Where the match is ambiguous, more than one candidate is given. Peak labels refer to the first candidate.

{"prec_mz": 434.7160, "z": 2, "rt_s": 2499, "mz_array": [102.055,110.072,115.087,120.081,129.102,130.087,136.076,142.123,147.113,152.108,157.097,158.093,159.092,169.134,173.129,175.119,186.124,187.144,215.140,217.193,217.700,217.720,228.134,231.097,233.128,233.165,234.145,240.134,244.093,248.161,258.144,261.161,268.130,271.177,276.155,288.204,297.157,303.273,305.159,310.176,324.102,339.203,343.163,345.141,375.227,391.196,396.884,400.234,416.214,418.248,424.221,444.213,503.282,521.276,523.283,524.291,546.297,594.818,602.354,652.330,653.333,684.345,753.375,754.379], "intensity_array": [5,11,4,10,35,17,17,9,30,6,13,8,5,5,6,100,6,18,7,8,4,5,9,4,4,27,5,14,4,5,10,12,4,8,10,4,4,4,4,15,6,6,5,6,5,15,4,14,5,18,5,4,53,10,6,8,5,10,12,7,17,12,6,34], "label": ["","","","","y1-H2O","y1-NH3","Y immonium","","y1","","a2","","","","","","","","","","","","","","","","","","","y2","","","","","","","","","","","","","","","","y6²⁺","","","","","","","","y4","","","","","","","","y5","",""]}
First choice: SPYC(cam)ITK
Est. probability: 0.85
Formula: C38H61N9O12S
Share of listed intensity explained: 21%
Bond coverage: 5 of 6
Observed mass: 867.417 Da
Order taken from the database: C4-I5

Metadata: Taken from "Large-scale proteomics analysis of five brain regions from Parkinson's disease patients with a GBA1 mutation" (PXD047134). Sample: Homo sapiens. The sample: material: brain tissue; clinical group: idiopathic Parkinson's disease. The protease used was trypsin. Fragmentation by HCD; spectra measured on Q Exactive HF.